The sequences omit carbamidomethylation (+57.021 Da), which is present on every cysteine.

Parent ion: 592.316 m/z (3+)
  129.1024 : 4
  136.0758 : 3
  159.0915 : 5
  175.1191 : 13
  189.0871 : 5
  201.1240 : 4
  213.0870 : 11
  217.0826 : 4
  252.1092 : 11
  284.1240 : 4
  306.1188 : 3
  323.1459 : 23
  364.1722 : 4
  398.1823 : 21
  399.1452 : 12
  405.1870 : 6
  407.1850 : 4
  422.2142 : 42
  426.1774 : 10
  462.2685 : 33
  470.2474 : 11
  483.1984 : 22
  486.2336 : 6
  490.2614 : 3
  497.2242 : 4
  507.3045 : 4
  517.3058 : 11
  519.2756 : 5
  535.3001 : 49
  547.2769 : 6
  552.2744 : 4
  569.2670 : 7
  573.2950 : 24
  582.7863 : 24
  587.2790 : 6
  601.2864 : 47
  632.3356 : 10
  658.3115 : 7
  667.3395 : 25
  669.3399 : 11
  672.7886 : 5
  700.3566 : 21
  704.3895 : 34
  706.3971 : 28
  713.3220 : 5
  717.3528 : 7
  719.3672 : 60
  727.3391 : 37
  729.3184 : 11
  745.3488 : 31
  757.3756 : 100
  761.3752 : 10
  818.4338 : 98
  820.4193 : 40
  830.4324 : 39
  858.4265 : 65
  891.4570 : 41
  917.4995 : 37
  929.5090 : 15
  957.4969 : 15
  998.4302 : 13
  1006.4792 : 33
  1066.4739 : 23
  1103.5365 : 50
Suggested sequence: RDDVTASLVVSDQTLR
Probability: 99%
Close rivals: none in contention
PTMs: none | Formula: C73H127N23O28 | Explained intensity: 36% | Backbone bonds with an ion: 10 of 15 | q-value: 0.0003 | Protein: Uncharacterized protein (PPAR00522_LOCUS17673, A0A7S0VB51) | Protein positions: 38-53 | Residues the ladder does not order: R1-V4, Q13-L15
Labelled peaks: y1 at 175.1191; b7-H2O²⁺ at 364.1722; b9-H2O²⁺ at 470.2474; b4 at 486.2336; y4 at 517.3058; b5-H2O at 569.2670; b5 at 587.2790; y5 at 632.3356; b6 at 658.3115; a7 at 717.3528; y6 at 719.3672; b7-H2O at 727.3391; b7 at 745.3488; y7 at 818.4338; a8 at 830.4324; b8 at 858.4265; y8 at 917.4995; a9 at 929.5090; b9 at 957.4969

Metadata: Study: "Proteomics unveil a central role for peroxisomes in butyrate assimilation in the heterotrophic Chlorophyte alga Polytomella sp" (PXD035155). Sample origin: Polytomella sp. SAG 198.80. Experimental condition: strain: SAG 198.80; material: cells; medium: HBP medium with butyrate (1 gC/L); time: exponential growth phase. Enzyme used for proteolysis: trypsin. Source instrument: Q Exactive HF.